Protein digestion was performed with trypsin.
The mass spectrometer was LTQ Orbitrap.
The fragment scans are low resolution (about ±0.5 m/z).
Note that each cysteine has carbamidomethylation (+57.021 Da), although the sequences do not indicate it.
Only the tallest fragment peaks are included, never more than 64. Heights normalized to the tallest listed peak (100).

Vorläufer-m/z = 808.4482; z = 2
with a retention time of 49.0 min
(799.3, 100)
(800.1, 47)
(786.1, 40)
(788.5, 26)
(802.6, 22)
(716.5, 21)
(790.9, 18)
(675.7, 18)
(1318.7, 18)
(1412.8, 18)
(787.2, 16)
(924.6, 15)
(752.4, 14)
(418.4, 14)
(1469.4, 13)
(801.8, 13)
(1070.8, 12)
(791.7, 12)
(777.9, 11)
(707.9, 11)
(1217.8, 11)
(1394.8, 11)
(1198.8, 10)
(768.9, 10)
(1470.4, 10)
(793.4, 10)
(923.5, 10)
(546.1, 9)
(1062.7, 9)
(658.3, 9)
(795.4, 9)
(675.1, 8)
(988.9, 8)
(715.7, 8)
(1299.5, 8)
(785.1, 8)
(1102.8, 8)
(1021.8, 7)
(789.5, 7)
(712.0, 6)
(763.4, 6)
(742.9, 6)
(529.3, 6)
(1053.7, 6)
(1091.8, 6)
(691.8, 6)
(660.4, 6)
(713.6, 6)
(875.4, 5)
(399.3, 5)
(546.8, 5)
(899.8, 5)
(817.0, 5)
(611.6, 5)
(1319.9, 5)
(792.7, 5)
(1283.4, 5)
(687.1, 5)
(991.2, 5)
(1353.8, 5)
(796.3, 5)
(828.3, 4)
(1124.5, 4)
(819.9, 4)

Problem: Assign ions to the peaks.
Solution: 418.4 (y4) | 675.7 (y6 +EQ) | 788.5 (y7 +I) | 988.9 (y9 +SI) | 1102.8 (y10 +N) | 1217.8 (y11 +D) | 1318.7 (y12 +T) | 716.5 (y13++ +L) | 752.4 (y14++ +A) | 399.3 (b4) | 715.7 (b7 +DNS) | 1070.8 (b10 +IIE) | 1198.8 (b11 +Q) | 1412.8 (b13 +TL) | 529.3 (y5-NH3) | 658.3 (y6-NH3) | 924.6 (b9-NH3) | 1053.7 (b10-NH3) | 1394.8 (b13-H2O) | 799.3 (precursor-H2O++) | 789.5 (y7 isotope) | 1319.9 (y12 isotope)

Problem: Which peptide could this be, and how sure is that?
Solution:
#1 IALTDNSIIEQTLGK (almost certain, 99%)

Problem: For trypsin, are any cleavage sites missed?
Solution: Count: 0.